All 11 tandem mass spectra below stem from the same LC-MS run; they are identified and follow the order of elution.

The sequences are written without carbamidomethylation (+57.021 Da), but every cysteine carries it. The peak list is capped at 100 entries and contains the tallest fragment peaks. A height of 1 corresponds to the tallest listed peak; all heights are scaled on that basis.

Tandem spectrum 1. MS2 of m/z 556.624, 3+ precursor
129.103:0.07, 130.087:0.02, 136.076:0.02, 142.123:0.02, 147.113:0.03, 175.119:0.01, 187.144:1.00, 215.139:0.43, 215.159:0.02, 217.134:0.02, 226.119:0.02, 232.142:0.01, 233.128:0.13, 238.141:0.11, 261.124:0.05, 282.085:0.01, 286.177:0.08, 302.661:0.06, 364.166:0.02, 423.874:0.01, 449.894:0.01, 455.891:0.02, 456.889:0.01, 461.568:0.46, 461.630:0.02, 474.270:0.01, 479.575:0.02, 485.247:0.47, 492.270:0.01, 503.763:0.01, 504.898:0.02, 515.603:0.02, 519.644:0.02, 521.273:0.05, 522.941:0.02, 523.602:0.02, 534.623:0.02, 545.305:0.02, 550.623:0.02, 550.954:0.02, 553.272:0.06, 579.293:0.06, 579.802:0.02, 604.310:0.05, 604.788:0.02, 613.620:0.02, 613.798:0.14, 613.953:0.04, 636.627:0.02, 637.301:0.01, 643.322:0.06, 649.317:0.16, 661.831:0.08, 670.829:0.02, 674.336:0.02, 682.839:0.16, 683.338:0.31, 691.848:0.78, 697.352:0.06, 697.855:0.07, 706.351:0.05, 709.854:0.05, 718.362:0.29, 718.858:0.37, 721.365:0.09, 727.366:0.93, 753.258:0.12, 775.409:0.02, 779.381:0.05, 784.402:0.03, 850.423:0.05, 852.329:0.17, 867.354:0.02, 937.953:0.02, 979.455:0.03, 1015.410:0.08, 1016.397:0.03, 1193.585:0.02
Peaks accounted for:
| m/z | ion |
|---|---|
| 175.119 | y1 |
| 232.142 | y2 |
| 238.141 | y4^2 |
| 604.310 | y5 |
| 302.661 | y5^2 |
| 579.293 | y10^2 |
| 643.322 | y11^2 |
| 691.848 | y12^2 |
| 461.568 | y12^3 |
| 727.366 | y13^2 |
| 485.247 | y13^3 |
| 522.941 | y14^3 |
| 215.139 | b2 |
| 286.177 | b3 |
| 1193.585 | b11 |
| 718.858 | b13^2 |
| 682.839 | y12-H2O^2 |
| 683.338 | y12-NH3^2 |
| 718.362 | y13-H2O^2 |
| 775.409 | b8-H2O |
| 709.854 | b13-H2O^2 |
| 187.144 | a2 |
| 550.623 | precursor-H2O^3 |
| 550.954 | precursor-NH3^3 |
| 226.119 | int PQ |
Shortlist:
1) TIAPQNAPRDESRGR (confidence 0.99)
Mods: none
Calculated monoisotopic mass: 1666.8499 Da
Order taken from the database: N6-D10, S12-R13

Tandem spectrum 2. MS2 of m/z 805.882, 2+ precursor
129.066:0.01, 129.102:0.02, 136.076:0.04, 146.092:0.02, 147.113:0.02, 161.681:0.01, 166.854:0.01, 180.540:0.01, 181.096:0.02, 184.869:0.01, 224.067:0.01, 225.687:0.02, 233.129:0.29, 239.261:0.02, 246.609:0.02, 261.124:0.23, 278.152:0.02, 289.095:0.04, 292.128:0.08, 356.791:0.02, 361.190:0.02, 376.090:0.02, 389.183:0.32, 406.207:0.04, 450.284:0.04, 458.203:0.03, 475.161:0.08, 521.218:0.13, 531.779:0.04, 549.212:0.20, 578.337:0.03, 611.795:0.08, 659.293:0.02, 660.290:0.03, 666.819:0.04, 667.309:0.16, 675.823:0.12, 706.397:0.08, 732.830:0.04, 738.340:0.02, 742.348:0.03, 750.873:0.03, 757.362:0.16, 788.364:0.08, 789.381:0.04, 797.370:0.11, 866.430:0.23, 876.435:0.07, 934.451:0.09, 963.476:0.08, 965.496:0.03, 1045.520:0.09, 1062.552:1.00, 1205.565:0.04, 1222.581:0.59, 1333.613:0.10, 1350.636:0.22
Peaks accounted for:
| m/z | ion |
|---|---|
| 147.113 | y1 |
| 450.284 | y3 |
| 578.337 | y4 |
| 706.397 | y5 |
| 866.430 | y6 |
| 965.496 | y7 |
| 1062.552 | y8 |
| 531.779 | y8^2 |
| 1222.581 | y9 |
| 611.795 | y9^2 |
| 1350.636 | y10 |
| 675.823 | y10^2 |
| 757.362 | y11^2 |
| 261.124 | b2 |
| 389.183 | b3 |
| 549.212 | b4 |
| 659.293 | b10^2 |
| 732.830 | b11^2 |
| 129.102 | y1-H2O |
| 1045.520 | y8-NH3 |
| 1205.565 | y9-NH3 |
| 1333.613 | y10-NH3 |
| 667.309 | y10-NH3^2 |
| 233.129 | a2 |
| 361.190 | a3 |
| 521.218 | a4 |
| 797.370 | precursor-NH3^2 |
| 289.095 | int QC |
| 292.128 | int YQ |
| 136.076 | imm. Y |
Shortlist:
1) PYQCPVCQQRFK (confidence 0.99)
Mods: only the fixed ones
Calculated monoisotopic mass: 1609.7494 Da
Order taken from the database: none

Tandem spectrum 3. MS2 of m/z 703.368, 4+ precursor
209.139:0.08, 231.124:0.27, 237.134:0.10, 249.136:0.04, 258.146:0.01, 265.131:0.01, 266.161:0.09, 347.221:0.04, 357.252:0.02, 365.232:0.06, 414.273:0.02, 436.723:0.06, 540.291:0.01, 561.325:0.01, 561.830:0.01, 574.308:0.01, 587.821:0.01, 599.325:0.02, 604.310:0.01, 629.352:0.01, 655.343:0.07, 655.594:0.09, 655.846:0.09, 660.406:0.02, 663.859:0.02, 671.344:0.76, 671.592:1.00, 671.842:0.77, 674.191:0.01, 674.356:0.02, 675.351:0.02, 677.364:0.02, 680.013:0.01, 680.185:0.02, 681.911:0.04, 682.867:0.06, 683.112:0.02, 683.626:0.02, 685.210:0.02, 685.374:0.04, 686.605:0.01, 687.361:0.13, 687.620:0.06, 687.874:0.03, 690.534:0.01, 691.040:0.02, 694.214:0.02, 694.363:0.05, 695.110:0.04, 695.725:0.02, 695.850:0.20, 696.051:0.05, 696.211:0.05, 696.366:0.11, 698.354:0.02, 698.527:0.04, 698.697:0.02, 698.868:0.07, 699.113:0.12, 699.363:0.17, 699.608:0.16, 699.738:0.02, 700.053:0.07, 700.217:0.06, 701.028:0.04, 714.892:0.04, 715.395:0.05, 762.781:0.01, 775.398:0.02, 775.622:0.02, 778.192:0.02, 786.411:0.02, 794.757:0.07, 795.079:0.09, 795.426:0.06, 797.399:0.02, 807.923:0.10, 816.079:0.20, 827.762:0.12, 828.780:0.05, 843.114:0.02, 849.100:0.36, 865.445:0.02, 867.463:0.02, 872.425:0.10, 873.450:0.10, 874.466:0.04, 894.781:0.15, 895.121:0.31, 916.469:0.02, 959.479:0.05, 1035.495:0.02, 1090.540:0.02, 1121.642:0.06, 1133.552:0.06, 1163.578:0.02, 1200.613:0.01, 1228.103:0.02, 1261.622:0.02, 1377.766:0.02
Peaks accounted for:
| m/z | ion |
|---|---|
| 357.252 | y3 |
| 414.273 | y4 |
| 574.308 | y5 |
| 872.425 | y9 |
| 436.723 | y9^2 |
| 959.479 | y10 |
| 714.892 | y14^2 |
| 807.923 | y16^2 |
| 865.445 | y17^2 |
| 816.079 | y24^3 |
| 849.100 | y25^3 |
| 894.781 | y26^3 |
| 671.344 | y26^4 |
| 266.161 | b2 |
| 365.232 | b3 |
| 249.136 | b2-NH3 |
| 347.221 | b3-H2O |
| 698.868 | precursor-H2O^4 |
| 699.113 | precursor-NH3^4 |
| 671.592 | y26^4 isotope |
| 671.842 | y26^4 2nd isotope |
| 699.363 | precursor-NH3^4 isotope |
| 699.608 | precursor-NH3^4 2nd isotope |
| 715.395 | y14^2 isotope |
| 895.121 | y26^3 isotope |
Shortlist:
1) KHVGGRVM[Oxidation]VTDADRSILSPGGSCGPIK (confidence 0.90)
Mods: oxidation on M8
Calculated monoisotopic mass: 2809.4327 Da
Order taken from the database: G4-T10, A12-D13, R14-L17, P19-S22, P25-K27

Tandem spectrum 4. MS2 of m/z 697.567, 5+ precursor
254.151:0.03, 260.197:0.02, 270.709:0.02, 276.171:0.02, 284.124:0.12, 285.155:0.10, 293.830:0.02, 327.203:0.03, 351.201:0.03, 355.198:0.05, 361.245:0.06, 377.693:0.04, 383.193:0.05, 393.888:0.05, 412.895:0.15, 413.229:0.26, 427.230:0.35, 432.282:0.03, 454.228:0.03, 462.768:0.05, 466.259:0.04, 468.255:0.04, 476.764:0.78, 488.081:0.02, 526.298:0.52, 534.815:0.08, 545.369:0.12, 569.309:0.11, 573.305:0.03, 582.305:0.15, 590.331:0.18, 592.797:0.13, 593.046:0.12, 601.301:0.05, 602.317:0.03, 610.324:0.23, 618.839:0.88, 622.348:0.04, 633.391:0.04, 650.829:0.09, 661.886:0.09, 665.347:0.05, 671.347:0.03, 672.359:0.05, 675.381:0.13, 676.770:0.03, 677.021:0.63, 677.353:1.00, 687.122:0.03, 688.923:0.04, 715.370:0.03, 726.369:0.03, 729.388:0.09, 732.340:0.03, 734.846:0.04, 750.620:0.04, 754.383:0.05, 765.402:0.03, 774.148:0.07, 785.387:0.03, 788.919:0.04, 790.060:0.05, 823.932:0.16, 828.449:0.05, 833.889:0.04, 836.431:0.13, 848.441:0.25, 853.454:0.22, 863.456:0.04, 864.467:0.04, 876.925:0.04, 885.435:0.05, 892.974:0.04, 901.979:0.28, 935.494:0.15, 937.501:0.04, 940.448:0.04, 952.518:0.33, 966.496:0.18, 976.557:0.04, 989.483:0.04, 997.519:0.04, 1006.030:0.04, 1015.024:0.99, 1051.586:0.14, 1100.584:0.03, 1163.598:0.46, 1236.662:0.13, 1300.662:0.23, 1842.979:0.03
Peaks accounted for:
| m/z | ion |
|---|---|
| 260.197 | y2 |
| 361.245 | y3 |
| 432.282 | y4 |
| 545.369 | y5 |
| 937.501 | y8 |
| 1163.598 | y10 |
| 582.305 | y10^2 |
| 1300.662 | y11 |
| 650.829 | y11^2 |
| 823.932 | y14^2 |
| 901.979 | y16^2 |
| 966.496 | y17^2 |
| 1015.024 | y18^2 |
| 677.021 | y18^3 |
| 573.305 | y10-H2O^2 |
| 864.467 | y15-H2O^2 |
| 892.974 | y16-H2O^2 |
| 1006.030 | y18-H2O^2 |
| 284.124 | int PEG |
| 285.155 | int VQG |
| 327.203 | int VVQ |
| 383.193 | int PEGV |
| 413.229 | int FKH |
| 454.228 | int PEGVA |
| 601.301 | int PEGVAF |
| 677.353 | y18^3 isotope |
Shortlist:
1) [Acetyl]-M[Oxidation]LRDQSAVVVQGLPEGVAFKHPENYDLATLK (confidence 0.90)
Mods: acetylation on the N-terminus and oxidation on M1
Calculated monoisotopic mass: 3482.7868 Da
Order taken from the database: M1-L13, G16-V17, A18-K20, P22-E23, N24-D26, L30-K31

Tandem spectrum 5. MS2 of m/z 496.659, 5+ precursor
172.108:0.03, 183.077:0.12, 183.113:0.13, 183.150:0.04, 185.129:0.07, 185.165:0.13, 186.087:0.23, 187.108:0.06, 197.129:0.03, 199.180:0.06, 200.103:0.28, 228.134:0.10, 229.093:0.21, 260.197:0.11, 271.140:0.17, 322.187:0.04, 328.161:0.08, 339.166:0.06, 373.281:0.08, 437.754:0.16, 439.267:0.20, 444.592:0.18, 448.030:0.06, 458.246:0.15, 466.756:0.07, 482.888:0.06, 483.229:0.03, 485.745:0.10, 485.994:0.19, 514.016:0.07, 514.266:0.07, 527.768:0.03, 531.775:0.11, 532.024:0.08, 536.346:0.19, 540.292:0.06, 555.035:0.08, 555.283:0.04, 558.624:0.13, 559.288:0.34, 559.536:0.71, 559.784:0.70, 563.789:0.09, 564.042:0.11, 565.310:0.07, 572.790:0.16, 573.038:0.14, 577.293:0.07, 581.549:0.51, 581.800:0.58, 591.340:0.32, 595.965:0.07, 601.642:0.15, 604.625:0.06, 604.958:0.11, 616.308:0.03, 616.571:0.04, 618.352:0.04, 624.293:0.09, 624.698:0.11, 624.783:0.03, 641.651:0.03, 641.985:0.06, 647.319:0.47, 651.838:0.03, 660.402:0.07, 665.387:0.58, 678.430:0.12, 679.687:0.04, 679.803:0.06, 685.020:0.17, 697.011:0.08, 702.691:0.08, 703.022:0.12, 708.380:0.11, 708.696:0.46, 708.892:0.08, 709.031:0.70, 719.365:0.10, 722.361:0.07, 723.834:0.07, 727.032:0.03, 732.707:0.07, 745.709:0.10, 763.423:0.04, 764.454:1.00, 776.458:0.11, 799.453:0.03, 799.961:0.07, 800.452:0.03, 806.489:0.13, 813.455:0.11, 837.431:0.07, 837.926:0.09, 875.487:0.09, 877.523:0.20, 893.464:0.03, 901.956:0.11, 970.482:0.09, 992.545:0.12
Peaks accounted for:
| m/z | ion |
|---|---|
| 678.430 | y5 |
| 806.489 | y6 |
| 877.523 | y7 |
| 439.267 | y7^2 |
| 992.545 | y8 |
| 565.310 | y9^2 |
| 837.431 | y13^2 |
| 558.624 | y13^3 |
| 901.956 | y14^2 |
| 601.642 | y14^3 |
| 970.482 | y15^2 |
| 647.319 | y15^3 |
| 685.020 | y16^3 |
| 708.696 | y17^3 |
| 228.134 | b2 |
| 339.166 | b3-NH3 |
| 709.031 | y17^3 isotope |
| 837.926 | y13^2 isotope |
Shortlist:
1) [Carbamyl]-LAQALHEMREQHDAQVRLYK (confidence 0.99)
Mods: carbamylation on the N-terminus
Calculated monoisotopic mass: 2478.2550 Da
Order taken from the database: L1-A2, M8-Q11, V16-K20

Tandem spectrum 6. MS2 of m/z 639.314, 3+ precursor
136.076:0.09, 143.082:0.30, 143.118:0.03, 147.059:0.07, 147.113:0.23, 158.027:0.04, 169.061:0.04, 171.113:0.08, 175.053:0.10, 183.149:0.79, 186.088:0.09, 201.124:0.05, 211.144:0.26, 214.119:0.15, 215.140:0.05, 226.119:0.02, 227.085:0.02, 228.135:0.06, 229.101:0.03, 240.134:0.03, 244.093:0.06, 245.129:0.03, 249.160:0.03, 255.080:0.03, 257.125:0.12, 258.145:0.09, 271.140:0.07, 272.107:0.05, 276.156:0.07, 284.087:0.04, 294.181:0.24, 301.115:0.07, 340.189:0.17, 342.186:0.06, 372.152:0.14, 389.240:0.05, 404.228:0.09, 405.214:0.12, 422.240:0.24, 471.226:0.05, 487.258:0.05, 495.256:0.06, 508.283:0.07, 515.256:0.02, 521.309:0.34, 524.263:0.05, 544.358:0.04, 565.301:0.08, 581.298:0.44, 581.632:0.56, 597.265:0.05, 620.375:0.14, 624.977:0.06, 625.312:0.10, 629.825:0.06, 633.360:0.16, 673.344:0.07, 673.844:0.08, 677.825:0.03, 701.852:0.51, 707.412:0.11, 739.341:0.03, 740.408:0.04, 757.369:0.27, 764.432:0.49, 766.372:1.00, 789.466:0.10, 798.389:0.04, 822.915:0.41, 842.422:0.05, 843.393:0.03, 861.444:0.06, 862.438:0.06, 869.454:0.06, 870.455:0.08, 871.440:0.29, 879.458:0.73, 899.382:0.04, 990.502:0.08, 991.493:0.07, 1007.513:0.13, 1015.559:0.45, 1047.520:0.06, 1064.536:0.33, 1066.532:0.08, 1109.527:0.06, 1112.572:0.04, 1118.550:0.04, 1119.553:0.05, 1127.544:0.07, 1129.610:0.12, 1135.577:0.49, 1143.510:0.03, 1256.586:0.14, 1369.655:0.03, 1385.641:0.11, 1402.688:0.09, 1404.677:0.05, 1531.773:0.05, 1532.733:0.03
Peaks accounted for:
| m/z | ion |
|---|---|
| 147.113 | y1 |
| 276.156 | y2 |
| 389.240 | y3 |
| 633.360 | y5 |
| 789.466 | y6 |
| 1015.559 | y8 |
| 508.283 | y8^2 |
| 1129.610 | y9 |
| 565.301 | y9^2 |
| 629.825 | y10^2 |
| 673.344 | y11^2 |
| 1402.688 | y12 |
| 701.852 | y12^2 |
| 766.372 | y13^2 |
| 822.915 | y14^2 |
| 871.440 | y15^2 |
| 581.298 | y15^3 |
| 175.053 | b1 |
| 272.107 | b2 |
| 258.145 | y2-H2O |
| 1112.572 | y9-NH3 |
| 757.369 | y13-H2O^2 |
| 862.438 | y15-H2O^2 |
| 147.059 | a1 |
| 340.189 | int PIE |
| 487.258 | int PFLE |
| 740.408 | int PERPFL |
| 581.632 | y15^3 isotope |
| 673.844 | y11^2 isotope |
Shortlist:
1) [Carbamyl]-MPIEGSENPERPFLEK (confidence 0.99)
Mods: carbamylation on the N-terminus
Calculated monoisotopic mass: 1914.9146 Da
Order taken from the database: P9-E10, P12-F13

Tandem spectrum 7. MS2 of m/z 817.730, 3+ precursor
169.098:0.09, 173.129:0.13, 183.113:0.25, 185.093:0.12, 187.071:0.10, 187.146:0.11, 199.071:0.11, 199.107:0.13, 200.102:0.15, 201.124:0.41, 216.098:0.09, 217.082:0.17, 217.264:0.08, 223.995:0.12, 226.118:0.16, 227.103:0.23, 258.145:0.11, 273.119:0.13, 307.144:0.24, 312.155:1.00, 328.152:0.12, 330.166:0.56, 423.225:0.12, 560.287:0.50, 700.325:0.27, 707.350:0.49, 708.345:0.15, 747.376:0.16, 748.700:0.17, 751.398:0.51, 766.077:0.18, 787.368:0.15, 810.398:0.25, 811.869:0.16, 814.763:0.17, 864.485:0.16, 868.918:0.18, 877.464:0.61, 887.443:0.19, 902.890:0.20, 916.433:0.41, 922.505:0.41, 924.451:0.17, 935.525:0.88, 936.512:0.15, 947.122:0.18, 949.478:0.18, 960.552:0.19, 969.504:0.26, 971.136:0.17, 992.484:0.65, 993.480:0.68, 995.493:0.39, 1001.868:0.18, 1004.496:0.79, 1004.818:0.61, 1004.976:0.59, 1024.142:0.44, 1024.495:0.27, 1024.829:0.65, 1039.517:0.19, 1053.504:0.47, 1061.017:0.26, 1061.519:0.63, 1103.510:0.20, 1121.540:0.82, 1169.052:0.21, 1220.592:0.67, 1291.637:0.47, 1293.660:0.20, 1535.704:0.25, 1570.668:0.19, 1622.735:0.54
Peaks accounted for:
| m/z | ion |
|---|---|
| 423.225 | y3 |
| 560.287 | y4 |
| 707.350 | y5 |
| 877.464 | y7 |
| 992.484 | y8 |
| 1121.540 | y9 |
| 1220.592 | y10 |
| 1291.637 | y11 |
| 1535.704 | y13 |
| 1622.735 | y14 |
| 811.869 | y14^2 |
| 1061.017 | y19^2 |
| 1169.052 | y21^2 |
| 201.124 | b2 |
| 330.166 | b3 |
| 1103.510 | y9-H2O |
| 183.113 | b2-H2O |
| 312.155 | b3-H2O |
| 173.129 | a2 |
| 258.145 | int LGS |
| 273.119 | int GSQ |
| 993.480 | y8 isotope |
| 1061.519 | y19^2 isotope |
Shortlist:
1) ISELGSQLSDEAVEDGLFHEFK via the M+1 peak (confidence 0.90)
Mods: none
Calculated monoisotopic mass: 2449.1649 Da
Order taken from the database: L4-L8, D10-E11, G16-L17, E20-K22

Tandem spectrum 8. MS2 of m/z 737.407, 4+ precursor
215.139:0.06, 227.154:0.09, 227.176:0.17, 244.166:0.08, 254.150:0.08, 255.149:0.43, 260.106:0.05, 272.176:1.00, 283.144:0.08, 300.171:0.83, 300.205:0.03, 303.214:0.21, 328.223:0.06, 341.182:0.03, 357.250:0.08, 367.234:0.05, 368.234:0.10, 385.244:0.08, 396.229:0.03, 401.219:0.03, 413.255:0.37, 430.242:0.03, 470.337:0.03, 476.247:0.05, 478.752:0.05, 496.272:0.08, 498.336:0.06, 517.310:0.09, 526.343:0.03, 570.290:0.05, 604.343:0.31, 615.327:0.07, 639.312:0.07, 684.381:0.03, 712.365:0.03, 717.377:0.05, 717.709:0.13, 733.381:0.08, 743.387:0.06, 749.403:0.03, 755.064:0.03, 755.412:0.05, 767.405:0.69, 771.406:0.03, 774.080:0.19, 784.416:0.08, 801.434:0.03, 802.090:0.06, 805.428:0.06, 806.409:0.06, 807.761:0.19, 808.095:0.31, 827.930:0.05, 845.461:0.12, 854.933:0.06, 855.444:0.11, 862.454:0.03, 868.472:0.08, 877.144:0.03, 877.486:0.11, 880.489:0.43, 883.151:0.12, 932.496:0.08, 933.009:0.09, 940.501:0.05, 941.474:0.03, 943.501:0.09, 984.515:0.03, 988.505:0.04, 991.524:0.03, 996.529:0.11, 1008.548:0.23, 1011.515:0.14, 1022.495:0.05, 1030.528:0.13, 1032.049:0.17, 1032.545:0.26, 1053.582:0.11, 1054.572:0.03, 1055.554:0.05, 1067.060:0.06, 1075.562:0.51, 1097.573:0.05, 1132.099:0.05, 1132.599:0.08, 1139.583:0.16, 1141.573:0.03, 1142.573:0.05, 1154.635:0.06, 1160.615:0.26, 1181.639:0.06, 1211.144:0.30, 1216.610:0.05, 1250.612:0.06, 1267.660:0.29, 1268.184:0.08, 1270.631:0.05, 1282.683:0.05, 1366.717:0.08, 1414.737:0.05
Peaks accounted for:
| m/z | ion |
|---|---|
| 303.214 | y2 |
| 517.310 | y4 |
| 604.343 | y5 |
| 767.405 | y6 |
| 880.489 | y7 |
| 1008.548 | y8 |
| 1139.583 | y9 |
| 1267.660 | y11 |
| 1366.717 | y12 |
| 868.472 | y15^2 |
| 932.496 | y16^2 |
| 996.529 | y17^2 |
| 1032.049 | y18^2 |
| 1075.562 | y19^2 |
| 717.377 | y19^3 |
| 1132.099 | y20^2 |
| 755.064 | y20^3 |
| 1160.615 | y21^2 |
| 774.080 | y21^3 |
| 1211.144 | y22^2 |
| 807.761 | y22^3 |
| 845.461 | y23^3 |
| 883.151 | y24^3 |
| 300.171 | b2 |
| 413.255 | b3 |
| 526.343 | b4 |
| 401.219 | y3-NH3 |
| 749.403 | y6-H2O |
| 991.524 | y8-NH3 |
| 1250.612 | y11-NH3 |
| 1067.060 | y19-NH3^2 |
| 272.176 | a2 |
| 215.139 | int LT |
| 227.176 | int LL |
| 260.106 | int MQ |
| 328.223 | int LLT |
| 385.244 | int LLTG |
| 808.095 | y22^3 isotope |
| 1032.545 | y18^2 isotope |
| 1132.599 | y20^2 isotope |
Shortlist:
1) WLLLTGISAQQNRVVGAMQLYSVDRK (confidence 0.99)
Mods: none
Calculated monoisotopic mass: 2945.5909 Da
Order taken from the database: W1-L2, N12-V14, G16-A17, V23-D24, R25-K26

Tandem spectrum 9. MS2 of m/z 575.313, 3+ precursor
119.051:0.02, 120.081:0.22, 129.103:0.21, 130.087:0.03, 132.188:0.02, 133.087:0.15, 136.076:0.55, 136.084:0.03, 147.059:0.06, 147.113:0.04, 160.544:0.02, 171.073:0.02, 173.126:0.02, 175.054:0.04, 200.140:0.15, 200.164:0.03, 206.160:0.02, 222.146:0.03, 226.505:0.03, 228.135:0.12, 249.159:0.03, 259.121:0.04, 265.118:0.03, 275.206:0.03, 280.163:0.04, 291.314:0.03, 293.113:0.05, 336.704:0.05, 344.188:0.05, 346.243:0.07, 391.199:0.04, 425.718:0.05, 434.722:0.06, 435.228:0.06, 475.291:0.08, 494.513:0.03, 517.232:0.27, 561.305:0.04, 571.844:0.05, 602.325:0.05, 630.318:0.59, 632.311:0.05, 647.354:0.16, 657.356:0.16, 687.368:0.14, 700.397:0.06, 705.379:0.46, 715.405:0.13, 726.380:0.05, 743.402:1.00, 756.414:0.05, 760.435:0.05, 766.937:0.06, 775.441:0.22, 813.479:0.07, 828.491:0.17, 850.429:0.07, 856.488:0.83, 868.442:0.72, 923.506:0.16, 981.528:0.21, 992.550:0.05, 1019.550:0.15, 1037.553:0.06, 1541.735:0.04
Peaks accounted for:
| m/z | ion |
|---|---|
| 147.113 | y1 |
| 275.206 | y2 |
| 346.243 | y3 |
| 475.291 | y4 |
| 705.379 | y6 |
| 868.442 | y7 |
| 434.722 | y7^2 |
| 981.528 | y8 |
| 775.441 | y12^2 |
| 175.054 | b1 |
| 517.232 | b3 |
| 259.121 | b3^2 |
| 630.318 | b4 |
| 743.402 | b5 |
| 856.488 | b6 |
| 1019.550 | b7 |
| 129.103 | y1-H2O |
| 130.087 | y1-NH3 |
| 687.368 | y6-H2O |
| 344.188 | y6-H2O^2 |
| 850.429 | y7-H2O |
| 425.718 | y7-H2O^2 |
| 726.380 | b5-NH3 |
| 147.059 | a1 |
| 602.325 | a4 |
| 715.405 | a5 |
| 828.491 | a6 |
| 200.140 | int AK |
| 265.118 | int YE-CO |
| 293.113 | int YE |
| 136.076 | imm. Y |
| 435.228 | y7^2 isotope |
Shortlist:
1) [Carbamyl]-MWRLLIYETEAKK (confidence 0.99)
Mods: carbamylation on the N-terminus
Calculated monoisotopic mass: 1722.9127 Da
Order taken from the database: W2-R3, E8-T9

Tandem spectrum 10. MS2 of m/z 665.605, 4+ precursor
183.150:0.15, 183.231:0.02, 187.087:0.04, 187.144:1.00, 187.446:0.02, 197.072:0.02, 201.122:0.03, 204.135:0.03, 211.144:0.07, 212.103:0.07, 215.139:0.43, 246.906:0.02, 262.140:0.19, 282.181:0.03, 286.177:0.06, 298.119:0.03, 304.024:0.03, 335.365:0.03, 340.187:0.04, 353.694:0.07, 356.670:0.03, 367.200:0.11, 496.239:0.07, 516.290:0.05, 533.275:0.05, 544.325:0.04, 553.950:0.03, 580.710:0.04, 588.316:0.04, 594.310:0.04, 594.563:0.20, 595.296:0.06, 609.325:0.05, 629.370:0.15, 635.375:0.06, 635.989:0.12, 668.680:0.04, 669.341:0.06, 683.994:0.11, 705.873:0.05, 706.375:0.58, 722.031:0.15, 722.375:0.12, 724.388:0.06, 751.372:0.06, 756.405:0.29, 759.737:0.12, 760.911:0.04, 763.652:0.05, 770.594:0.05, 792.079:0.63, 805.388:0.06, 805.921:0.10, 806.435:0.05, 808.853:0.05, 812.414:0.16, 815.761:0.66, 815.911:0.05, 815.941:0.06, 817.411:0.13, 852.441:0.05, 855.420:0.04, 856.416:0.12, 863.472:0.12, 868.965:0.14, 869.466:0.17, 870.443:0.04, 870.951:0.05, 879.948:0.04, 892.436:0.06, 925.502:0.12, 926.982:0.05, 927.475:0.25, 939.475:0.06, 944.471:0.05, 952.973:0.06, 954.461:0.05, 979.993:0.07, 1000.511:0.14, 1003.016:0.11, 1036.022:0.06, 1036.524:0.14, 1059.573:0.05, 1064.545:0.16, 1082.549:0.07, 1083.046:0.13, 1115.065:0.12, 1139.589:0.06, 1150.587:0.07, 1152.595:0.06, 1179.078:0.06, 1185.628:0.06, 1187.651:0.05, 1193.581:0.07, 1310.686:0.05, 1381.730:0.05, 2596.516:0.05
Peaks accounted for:
| m/z | ion |
|---|---|
| 262.140 | y2 |
| 635.375 | y5 |
| 927.475 | y7 |
| 1064.545 | y8 |
| 1193.581 | y9 |
| 1082.549 | y18^2 |
| 722.031 | y18^3 |
| 759.737 | y19^3 |
| 792.079 | y20^3 |
| 594.310 | y20^4 |
| 815.761 | y21^3 |
| 215.139 | b2 |
| 286.177 | b3 |
| 187.144 | a2 |
| 282.181 | int IAP |
| 1083.046 | y18^2 isotope |
Shortlist:
1) TIAPIIGRTAAQCLEHYEFLLDK (confidence 0.90)
Mods: only the fixed ones
Calculated monoisotopic mass: 2658.3840 Da
Order taken from the database: T1-I2, I6-L14, Y17-E18, F19-L21, D22-K23

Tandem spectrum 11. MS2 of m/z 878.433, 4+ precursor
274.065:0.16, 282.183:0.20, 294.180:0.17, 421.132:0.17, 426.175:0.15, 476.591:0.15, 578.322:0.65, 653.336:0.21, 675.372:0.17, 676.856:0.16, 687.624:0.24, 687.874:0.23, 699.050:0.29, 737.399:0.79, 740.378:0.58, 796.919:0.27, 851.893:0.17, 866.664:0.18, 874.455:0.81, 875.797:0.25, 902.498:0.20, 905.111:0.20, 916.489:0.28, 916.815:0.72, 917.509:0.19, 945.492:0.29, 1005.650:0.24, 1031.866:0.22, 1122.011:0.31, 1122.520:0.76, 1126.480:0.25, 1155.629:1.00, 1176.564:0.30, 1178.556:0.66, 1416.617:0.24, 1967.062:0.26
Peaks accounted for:
| m/z | ion |
|---|---|
| 294.180 | y2 |
| 737.399 | y6 |
| 874.455 | y7 |
| 945.492 | y8 |
| 1155.629 | y10 |
| 578.322 | y10^2 |
| 699.050 | y18^3 |
| 916.489 | y24^3 |
| 274.065 | b2 |
| 421.132 | b3 |
| 1416.617 | b12 |
| 1122.011 | b19^2 |
| 1178.556 | b20^2 |
| 282.183 | int PLA |
| 653.336 | int PGLRND |
| 1122.520 | b19^2 isotope |
Shortlist:
1) [Carbamyl]-DDFLDDPGLRNDTRNMPVQLPLAHSGWLFK (confidence 0.90)
Mods: carbamylation on the N-terminus
Calculated monoisotopic mass: 3509.7150 Da
Order taken from the database: D1-D2, L4-D6, P7-D12, T13-Q19, P21-L22, S25-L28, F29-K30

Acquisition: Sample organism: Homo sapiens. Recorded for this sample: strain: U2OS; treatment: hydroxyurea; time: 2 h; extract: His10-SUMO-2 conjugate purification (denaturing). Proteins were subjected to digestion with trypsin. Method used for fragmentation: HCD.